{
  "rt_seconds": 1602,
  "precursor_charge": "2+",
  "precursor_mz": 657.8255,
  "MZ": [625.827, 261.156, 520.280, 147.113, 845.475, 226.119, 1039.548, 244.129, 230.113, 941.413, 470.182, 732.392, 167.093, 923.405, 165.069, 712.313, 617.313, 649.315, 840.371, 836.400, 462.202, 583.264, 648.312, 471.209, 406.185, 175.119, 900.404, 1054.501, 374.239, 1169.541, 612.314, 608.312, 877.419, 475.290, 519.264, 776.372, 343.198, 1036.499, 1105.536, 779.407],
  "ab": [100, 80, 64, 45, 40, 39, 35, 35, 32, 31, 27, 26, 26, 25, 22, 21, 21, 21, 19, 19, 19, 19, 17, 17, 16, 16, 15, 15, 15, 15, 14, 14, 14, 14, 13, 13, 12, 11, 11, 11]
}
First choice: M(ox)QH(cam)LEQTLNK
Est. probability: 90%
Competing matches: nothing close
PTMs: oxidation on M1 and carbamidomethylation on H3; Calculated monoisotopic mass: 1313.6398 Da; Precursor error: -2.5 ppm; Intensity explained: 78%
Matched peaks: 147.113 -> y1, 261.156 -> y2, 374.239 -> y3, 475.290 -> y4, 732.392 -> y6, 845.475 -> y7, 1039.548 -> y8, 520.280 -> y8^2, 470.182 -> b3, 583.264 -> b4, 712.313 -> b5, 840.371 -> b6, 941.413 -> b7, 471.209 -> b7^2, 1054.501 -> b8, 244.129 -> y2-NH3, 406.185 -> b3-CH4SO, 519.264 -> b4-CH4SO, 648.312 -> b5-CH4SO, 776.372 -> b6-CH4SO, 877.419 -> b7-CH4SO, 923.405 -> b7-H2O, 462.202 -> b7-H2O^2, 1036.499 -> b8-H2O, 625.827 -> precursor-CH4SO^2, 649.315 -> precursor-NH3^2, 230.113 -> int. QT, 343.198 -> int. QTL

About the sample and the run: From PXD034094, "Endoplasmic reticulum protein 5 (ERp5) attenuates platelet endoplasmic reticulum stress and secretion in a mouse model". Sample organism: Mus musculus. Sample details: genotype: wild type; material: platelet releasate; treatment: thrombin 0.5 U/ml; time: 5 min; sex: male. Proteins were cut into peptides with trypsin. The fragmentation method was HCD, and the measurements were made on Q Exactive HF.